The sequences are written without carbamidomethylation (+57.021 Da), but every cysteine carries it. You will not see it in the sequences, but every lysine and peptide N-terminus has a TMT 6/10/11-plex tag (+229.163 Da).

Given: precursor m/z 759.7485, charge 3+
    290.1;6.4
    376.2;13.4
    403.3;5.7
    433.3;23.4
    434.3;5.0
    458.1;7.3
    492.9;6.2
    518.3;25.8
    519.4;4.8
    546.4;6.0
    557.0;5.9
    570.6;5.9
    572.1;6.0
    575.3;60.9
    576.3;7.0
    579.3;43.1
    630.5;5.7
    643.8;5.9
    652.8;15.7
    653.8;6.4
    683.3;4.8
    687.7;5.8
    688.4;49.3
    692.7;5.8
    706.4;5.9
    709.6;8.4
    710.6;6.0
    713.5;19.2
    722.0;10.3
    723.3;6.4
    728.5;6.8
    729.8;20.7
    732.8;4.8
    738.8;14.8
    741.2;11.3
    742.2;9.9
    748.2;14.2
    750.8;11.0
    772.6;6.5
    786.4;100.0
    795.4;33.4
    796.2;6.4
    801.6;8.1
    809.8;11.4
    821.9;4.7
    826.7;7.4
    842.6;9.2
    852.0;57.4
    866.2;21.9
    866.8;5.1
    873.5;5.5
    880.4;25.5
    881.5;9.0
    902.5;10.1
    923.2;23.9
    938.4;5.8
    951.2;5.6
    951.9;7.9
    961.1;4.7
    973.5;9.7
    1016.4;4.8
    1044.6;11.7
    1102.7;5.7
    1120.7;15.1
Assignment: VQDSLTGNIFATLIGDLDR
How sure: confident
Calculated monoisotopic mass: 2276.2215 Da
Mass error: +0.9 ppm
Bonds covered: 13 of 18
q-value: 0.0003
Protein match: Ubiquitin-conjugating enzyme (PAPYR_3778, A0ABQ8ULJ2)
Location: 1293-1311
Order not shown by the fragments: V1-S4, G7-N8, D18-R19
Annotation:
| m/z | ion |
|---|---|
| 290.1 | y2 |
| 403.3 | y3 |
| 518.3 | y4 |
| 519.4 | y4 M+1 |
| 575.3 | y5 |
| 576.3 | y5 M+1 |
| 579.3 | b9++ |
| 652.8 | b10++ |
| 688.4 | y6 |
| 729.8 | b12-H2O++ |
| 738.8 | b12++ |
| 772.6 | b5 |
| 786.4 | b13-H2O++ |
| 795.4 | b13++ |
| 801.6 | y7 or y15-NH3++ |
| 809.8 | y15++ |
| 852.0 | b14++ |
| 873.5 | b6 |
| 880.4 | b15++ |
| 902.5 | y8 |
| 973.5 | y9 |
| 1044.6 | b8 |
| 1120.7 | y10 |

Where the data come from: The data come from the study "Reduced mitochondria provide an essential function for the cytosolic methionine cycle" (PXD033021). The sample was obtained from Paratrimastix pyriformis. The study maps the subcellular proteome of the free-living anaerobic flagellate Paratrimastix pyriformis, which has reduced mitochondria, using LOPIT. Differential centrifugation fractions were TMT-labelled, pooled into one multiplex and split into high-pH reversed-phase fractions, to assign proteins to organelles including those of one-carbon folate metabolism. Sample details: material: cells; tmt channels: differential centrifugation subcellular fractions (LOPIT). Proteolytic enzyme: trypsin. Recorded with CID fragmentation (instrument: Orbitrap Fusion). Fragment tolerance: 0.5 m/z.